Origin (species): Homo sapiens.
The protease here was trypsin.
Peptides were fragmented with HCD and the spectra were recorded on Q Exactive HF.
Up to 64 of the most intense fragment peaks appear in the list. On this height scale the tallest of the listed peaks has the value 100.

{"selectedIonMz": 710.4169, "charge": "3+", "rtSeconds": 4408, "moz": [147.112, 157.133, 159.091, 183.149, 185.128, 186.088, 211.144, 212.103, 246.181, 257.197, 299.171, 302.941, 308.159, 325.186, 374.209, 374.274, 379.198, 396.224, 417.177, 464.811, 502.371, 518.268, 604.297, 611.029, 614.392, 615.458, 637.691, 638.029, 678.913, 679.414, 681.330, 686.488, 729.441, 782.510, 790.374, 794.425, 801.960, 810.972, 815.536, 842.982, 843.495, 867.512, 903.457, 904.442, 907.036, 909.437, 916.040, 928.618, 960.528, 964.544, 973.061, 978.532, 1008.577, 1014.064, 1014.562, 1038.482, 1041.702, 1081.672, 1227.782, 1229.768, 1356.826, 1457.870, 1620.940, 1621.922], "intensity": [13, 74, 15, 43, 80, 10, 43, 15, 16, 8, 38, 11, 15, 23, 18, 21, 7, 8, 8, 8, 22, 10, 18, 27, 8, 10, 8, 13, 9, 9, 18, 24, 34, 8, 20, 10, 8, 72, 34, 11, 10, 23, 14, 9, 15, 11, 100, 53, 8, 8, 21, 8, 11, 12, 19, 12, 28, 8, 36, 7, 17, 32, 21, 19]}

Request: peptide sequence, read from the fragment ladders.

Precursor neutral mass is 2128.229 Da (m/z 710.4169, charge state 3+).

In the y series, reading runs from the C-terminus and begins at water plus a proton (19.018):
y1 147.112: +128.094 = K
y2 246.181: +99.069 = V
y3 374.274: +128.093 = K
y4 502.371: +128.097 = K
y5 615.458: +113.087 = L/I
y6 686.488: +71.030 = A
y7 815.536: +129.048 = E
y8 928.618: +113.082 = L/I
y9 1041.702: +113.084 = L/I
y10 1227.782: +186.080 = W
y11 1356.826: +129.044 = E
y12 1457.870: +101.044 = T
y13 1620.940: +163.070 = Y
Difference between MH+ and the last y ion: 508.30 = an unread stretch

b series (read from the N-terminus; start 1.007, a proton):
b2 185.128: +184.121 = a gap (could be A + L/I, in either order)
b3 299.171: +114.043 = N
b4 396.224: +97.053 = P

From b 396.224, y 1620.940 and the neutral mass: 113.08 = L/I

Together the steps give [gap 184.121]NPLYTEWLLEALKKVK, with each open stretch written as its mass. Any L could be I.

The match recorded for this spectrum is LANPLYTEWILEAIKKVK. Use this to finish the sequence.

184.121 = LA (calculated 184.121)
Peptide mass: 2128.230 Da (calculated).

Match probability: 99%
Ion assignments: 147.112: y(1), 246.181: y(2), 374.274: y(3), 502.371: y(4), 615.458: y(5), 686.488: y(6), 815.536: y(7), 928.618: y(8), 464.811: y(8)++, 1041.702: y(9), 1227.782: y(10), 614.392: y(10)++, 1356.826: y(11), 678.913: y(11)++, 1457.870: y(12), 729.441: y(12)++, 1620.940: y(13), 810.972: y(13)++, 867.512: y(14)++, 916.040: y(15)++, 611.029: y(15)+++, 973.061: y(16)++, 1008.577: y(17)++, 185.128: b(2), 299.171: b(3), 396.224: b(4), 801.960: y(13)-H2O++, 907.036: y(15)-H2O++, 964.544: y(16)-NH3++, 379.198: b(4)-NH3, 157.133: a(2), 183.149: internal PL-CO, 186.088: internal AN, 211.144: internal PL, 212.103: internal NP, 257.197: internal KK, 325.186: internal NPL, 374.209: internal PLY, 417.177: internal TEW, 604.297: internal PLYTE, 790.374: internal PLYTEW, 159.091: imm W, 679.414: y(11)++ isotope